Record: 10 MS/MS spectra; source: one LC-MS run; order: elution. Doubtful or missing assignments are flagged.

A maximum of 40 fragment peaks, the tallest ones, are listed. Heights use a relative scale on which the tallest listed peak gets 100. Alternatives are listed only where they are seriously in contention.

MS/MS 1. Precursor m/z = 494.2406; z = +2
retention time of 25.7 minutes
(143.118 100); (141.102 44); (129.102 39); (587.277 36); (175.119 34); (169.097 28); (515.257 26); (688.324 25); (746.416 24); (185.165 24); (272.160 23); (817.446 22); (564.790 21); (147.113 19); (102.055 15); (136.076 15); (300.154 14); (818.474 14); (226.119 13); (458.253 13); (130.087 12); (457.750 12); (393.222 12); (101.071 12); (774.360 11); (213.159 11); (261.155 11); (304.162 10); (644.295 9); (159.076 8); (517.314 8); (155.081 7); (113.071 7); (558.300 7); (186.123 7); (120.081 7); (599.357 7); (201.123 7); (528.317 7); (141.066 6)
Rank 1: [Carbamidomethyl]-LETPGEER (confidence 0.50); or LE[Carbamidomethyl]TPGEER (confidence 0.05); or none of these (confidence 0.45)
Assigned peaks (top candidate): 175.12 (y1 +R); 304.16 (y2 +E); 587.28 (y5 +PGE); 688.32 (y6 +T); 300.15 (b2 +[Carbamidomethyl]-LE); 143.12 (a1); 272.16 (a2); 102.06 (Imm-E)

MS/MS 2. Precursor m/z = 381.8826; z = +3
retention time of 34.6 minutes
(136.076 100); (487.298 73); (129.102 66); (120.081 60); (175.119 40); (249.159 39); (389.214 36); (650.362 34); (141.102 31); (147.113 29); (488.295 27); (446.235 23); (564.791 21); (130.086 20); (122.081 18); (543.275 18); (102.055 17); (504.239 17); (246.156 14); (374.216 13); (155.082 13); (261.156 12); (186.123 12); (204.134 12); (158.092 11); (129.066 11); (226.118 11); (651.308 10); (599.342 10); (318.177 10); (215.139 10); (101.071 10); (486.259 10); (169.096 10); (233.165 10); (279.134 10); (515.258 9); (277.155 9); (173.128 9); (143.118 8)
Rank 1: unassigned

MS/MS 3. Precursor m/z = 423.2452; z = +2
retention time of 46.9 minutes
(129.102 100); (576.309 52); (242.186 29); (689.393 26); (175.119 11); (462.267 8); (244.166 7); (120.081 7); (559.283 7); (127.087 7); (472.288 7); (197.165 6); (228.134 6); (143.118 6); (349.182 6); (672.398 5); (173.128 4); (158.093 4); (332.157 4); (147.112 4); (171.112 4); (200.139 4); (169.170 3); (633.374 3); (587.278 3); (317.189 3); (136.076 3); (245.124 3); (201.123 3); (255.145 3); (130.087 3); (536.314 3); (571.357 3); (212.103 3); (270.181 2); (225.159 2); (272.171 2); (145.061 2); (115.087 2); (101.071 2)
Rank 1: [Carbamidomethyl]-VLNLSSR (confidence 0.85); or none of these (confidence 0.15)
Assigned peaks: 175.12 (y1 +R); 349.18 (y3 +SS); 462.27 (y4 +L); 576.31 (y5 +N); 689.39 (y6 +L); 270.18 (b2 +[Carbamidomethyl]-VL); 158.09 (y1-NH3); 245.12 (y2-NH3); 332.16 (y3-NH3); 559.28 (y5-NH3); 129.10 (a1); 242.19 (a2); 173.13 (int(LS-CO)); 200.14 (int(LN-CO)); 201.12 (int(LS)); 228.13 (int(LN))

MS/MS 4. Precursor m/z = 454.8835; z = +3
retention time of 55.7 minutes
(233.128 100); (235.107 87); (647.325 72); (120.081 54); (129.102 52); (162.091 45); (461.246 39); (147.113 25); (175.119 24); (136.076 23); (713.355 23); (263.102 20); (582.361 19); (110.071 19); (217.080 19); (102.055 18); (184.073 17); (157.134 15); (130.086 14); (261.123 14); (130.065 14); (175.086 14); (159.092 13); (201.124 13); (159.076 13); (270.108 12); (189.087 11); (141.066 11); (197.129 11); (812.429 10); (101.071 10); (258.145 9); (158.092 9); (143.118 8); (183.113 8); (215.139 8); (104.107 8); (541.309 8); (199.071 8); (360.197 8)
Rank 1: DFASEVGDVHSAK picked at isotope +1 (confidence 0.90)
Assigned peaks: 147.11 (y1 +K); 541.31 (y5); 713.36 (y7 +GD); 812.43 (y8 +V); 263.10 (b2 +DF); 129.10 (y1-H2O); 130.09 (y1-NH3); 201.12 (y2-NH3); 235.11 (a2); 102.06 (Imm-E); 110.07 (Imm-H); 120.08 (Imm-F)

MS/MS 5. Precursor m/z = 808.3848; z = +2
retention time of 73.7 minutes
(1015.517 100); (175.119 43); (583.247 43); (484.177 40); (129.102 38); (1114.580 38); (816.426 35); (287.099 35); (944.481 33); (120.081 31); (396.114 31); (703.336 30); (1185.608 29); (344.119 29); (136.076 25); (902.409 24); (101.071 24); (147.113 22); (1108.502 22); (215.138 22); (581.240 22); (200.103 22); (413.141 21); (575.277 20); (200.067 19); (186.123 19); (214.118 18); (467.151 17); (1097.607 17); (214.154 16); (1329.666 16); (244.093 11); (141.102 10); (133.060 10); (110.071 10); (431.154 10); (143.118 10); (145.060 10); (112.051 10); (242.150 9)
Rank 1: [Carbamidomethyl]-DNGSAVAQLQAEAER (confidence 0.50); or D[Carbamidomethyl]NGSAVAQLQAEAER (confidence 0.15); or none of these (confidence 0.35)
Assigned peaks (top candidate): 175.12 (y1 +R); 575.28 (y5); 703.34 (y6 +Q); 816.43 (y7 +L); 944.48 (y8 +Q); 1015.52 (y9 +A); 1114.58 (y10 +V); 1185.61 (y11 +A); 1329.67 (y13 +GS); 287.10 (b2 +[Carbamidomethyl]-DN); 344.12 (b3 +G); 431.15 (b4 +S); 413.14 (b4-H2O); 484.18 (b5-H2O); 583.25 (b6-H2O); 145.06 (a1); 200.10 (int(AQ)); 214.15 (int(QL-CO)); 242.15 (int(QL)); 101.07 (Imm-Q)

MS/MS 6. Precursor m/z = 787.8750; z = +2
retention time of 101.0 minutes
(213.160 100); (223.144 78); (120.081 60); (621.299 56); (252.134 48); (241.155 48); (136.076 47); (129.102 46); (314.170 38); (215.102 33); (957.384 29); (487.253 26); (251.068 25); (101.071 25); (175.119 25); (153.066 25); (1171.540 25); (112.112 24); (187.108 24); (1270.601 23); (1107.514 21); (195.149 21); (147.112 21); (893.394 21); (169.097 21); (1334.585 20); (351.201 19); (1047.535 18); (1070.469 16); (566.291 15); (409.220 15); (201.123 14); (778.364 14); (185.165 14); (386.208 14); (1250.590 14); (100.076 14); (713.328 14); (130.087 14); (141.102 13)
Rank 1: [Delta:H(2)C(2)]-LTYTLDEM[Oxidation]SGQFK (confidence 0.80); or none of these (confidence 0.20)
Assigned peaks: 147.11 (y1 +K); 566.29 (y5); 713.33 (y6 +M[Oxidation]); 957.38 (y8 +DE); 1070.47 (y9 +L); 1171.54 (y10 +T); 1334.59 (y11 +Y); 241.16 (b2 +[Delta:H(2)C(2)]-LT); 129.10 (y1-H2O); 130.09 (y1-NH3); 778.36 (y7-CH4SO); 893.39 (y8-CH4SO); 223.14 (b2-H2O); 386.21 (b3-H2O); 487.25 (b4-H2O); 112.11 (a1); 213.16 (a2); 101.07 (Imm-Q); 120.08 (Imm-F); 136.08 (Imm-Y)

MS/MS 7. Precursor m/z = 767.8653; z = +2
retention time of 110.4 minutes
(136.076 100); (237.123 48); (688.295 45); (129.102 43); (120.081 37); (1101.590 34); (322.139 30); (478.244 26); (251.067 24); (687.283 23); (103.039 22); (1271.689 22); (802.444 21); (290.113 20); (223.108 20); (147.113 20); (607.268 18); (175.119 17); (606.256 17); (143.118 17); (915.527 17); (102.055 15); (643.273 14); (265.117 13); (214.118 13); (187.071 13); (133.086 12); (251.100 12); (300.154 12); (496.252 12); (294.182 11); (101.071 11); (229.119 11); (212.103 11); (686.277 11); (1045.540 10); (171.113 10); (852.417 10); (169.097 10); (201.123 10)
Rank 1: YSGVEFGEAVW[Oxidation]FK (confidence 0.40); or none of these (confidence 0.60)
Assigned peaks: 147.11 (y1 +K); 294.18 (y2 +F); 496.25 (y3 +W[Oxidation]); 852.42 (y7); 251.10 (b2 +YS); 129.10 (y1-H2O); 478.24 (y3-H2O); 290.11 (b3-H2O); 223.11 (a2); 300.15 (int(EAV)); 102.06 (Imm-E); 120.08 (Imm-F); 136.08 (Imm-Y)

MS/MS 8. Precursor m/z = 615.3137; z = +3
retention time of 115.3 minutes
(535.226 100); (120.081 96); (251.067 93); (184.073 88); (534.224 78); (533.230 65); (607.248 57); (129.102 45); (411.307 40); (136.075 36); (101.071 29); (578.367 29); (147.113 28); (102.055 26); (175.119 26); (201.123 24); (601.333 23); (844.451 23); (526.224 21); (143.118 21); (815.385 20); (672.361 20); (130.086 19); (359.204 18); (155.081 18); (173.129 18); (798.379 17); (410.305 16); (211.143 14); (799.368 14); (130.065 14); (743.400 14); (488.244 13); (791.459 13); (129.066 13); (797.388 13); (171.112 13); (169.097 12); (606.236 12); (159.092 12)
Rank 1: WN[Deamidated]QLTQEVTAALEPSR (confidence 0.60); or WNQLTQEVTAALEPSR picked at isotope +1 (confidence 0.15); or WNQ[Deamidated]LTQEVTAALEPSR (confidence 0.05); or none of these (confidence 0.20)
Assigned peaks (top candidate): 175.12 (y1 +R); 359.20 (y3 +PS); 488.24 (y4 +E); 601.33 (y5 +L); 672.36 (y6 +A); 743.40 (y7 +A); 844.45 (y8 +T); 526.22 (b4-NH3); 101.07 (Imm-Q); 102.06 (Imm-E); 159.09 (Imm-W)

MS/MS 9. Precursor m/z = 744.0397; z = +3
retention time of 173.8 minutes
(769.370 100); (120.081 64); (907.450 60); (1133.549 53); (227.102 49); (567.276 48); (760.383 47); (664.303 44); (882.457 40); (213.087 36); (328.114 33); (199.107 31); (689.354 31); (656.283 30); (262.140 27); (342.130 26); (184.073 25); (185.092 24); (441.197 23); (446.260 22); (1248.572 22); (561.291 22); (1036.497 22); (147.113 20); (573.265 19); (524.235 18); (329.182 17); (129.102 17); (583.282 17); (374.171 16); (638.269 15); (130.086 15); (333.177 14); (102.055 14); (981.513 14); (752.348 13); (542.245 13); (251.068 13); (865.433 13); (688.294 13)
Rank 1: DPDLTNLLVDPEFAQDLADK picked at isotope +1 (confidence 0.99)
Assigned peaks: 147.11 (y1 +K); 262.14 (y2 +D); 333.18 (y3 +A); 446.26 (y4 +L); 561.29 (y5 +D); 760.38 (y7 +AQ); 907.45 (y8 +F); 1036.50 (y9 +E); 1133.55 (y10 +P); 567.28 (y10 2+); 1248.57 (y11 +D); 213.09 (b2 +DP); 328.11 (b3 +D); 441.20 (b4 +L); 542.25 (b5 +T); 656.28 (b6 +N); 769.37 (b7 +L); 882.46 (b8 +L); 129.10 (y1-H2O); 130.09 (y1-NH3); 524.24 (b5-H2O); 752.35 (b7-NH3); 865.43 (b8-NH3); 185.09 (a2); 199.11 (int(PE-CO)); 227.10 (int(PE)); 329.18 (int(LTN)); 342.13 (int(DPE)); 374.17 (int(PEF)); 573.27 (int(PEFAQ)); 688.29 (int(PEFAQD)); 102.06 (Imm-E); 120.08 (Imm-F)

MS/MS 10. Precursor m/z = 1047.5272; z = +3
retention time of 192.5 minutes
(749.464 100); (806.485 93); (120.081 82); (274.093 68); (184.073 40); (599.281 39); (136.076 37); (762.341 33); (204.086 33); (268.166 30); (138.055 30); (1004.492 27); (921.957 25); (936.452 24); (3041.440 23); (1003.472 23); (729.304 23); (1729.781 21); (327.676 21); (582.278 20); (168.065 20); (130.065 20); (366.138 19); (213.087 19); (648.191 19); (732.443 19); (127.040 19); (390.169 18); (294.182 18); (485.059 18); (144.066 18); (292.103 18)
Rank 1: [Delta:H(2)C(2)]-VGPGFDYLQIYDPATNEWELGPPLPVAR (confidence 0.40); or none of these (confidence 0.60)
Assigned peaks: 749.46 (y7); 806.49 (y8 +G); 599.28 (b6); 762.34 (b7 +Y); 732.44 (y7-NH3); 1004.49 (y18-NH3 2+); 213.09 (int(DP)); 268.17 (int(LGP)); 120.08 (Imm-F); 136.08 (Imm-Y)

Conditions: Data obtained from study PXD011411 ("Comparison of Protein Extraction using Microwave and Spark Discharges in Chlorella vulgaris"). The sample was obtained from Chlorella vulgaris. Pellets bead-homogenised in TRIS/NaCl/TCEP buffer with CHAPS rinse; acetone precipitation, TCEP reduction, iodoacetamide alkylation, trypsin digestion, C18 stage-tip desalting; nano-LC reversed-phase C18 245 min gradient on Q Exactive, DDA Top10 HCD, label-free. Conditions of this sample: material: whole cells; treatment: spark discharge; extract: pellet; time: directly processed. Digestion protease: trypsin. Precursors were fragmented using HCD; instrument: Q Exactive.